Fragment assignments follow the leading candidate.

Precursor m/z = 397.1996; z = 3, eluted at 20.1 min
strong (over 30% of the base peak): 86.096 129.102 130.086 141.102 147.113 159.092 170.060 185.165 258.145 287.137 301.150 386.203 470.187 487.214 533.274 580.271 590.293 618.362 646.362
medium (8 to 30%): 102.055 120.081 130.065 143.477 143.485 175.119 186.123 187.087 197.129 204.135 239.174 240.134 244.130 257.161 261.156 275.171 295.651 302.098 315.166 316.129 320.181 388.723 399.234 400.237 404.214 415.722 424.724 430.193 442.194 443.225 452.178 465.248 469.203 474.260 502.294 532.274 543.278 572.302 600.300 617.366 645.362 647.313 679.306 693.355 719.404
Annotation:
| m/z | ion |
|---|---|
| 147.113 | y1+ |
| 275.171 | y2+ |
| 404.214 | y3+ |
| 590.293 | y4+ |
| 295.651 | y4++ |
| 186.123 | b1+ |
| 301.150 | b2+ |
| 430.193 | b3+ |
| 487.214 | b4+ |
| 600.300 | b5+ |
| 129.102 | y1-H2O+ |
| 130.086 | y1-NH3+ |
| 257.161 | y2-H2O+ |
| 258.145 | y2-NH3+ |
| 386.203 | y3-H2O+ |
| 287.137 | y4-NH3++ |
| 469.203 | b4-H2O+ |
| 470.187 | b4-NH3+ |
| 572.302 | a5+ |
| 302.098 | internal DEG |
| 316.129 | internal WE |
| 86.096 | immonium L/I |
| 102.055 | immonium E |
| 159.092 | immonium W |
Best hit: (cam)-KDEGIWEQK
Est. probability: 55%
Competing matches: K(cam)DEGIWEQK (30%); something else (15%)
Localization is not certain.
Organism: Caenorhabditis elegans
Measured neutral mass: 1188.577 Da

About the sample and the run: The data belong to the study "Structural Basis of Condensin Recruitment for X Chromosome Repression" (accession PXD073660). The sample is from Caenorhabditis elegans. Proteins were subjected to digestion with trypsin. The data come from Orbitrap Ascend.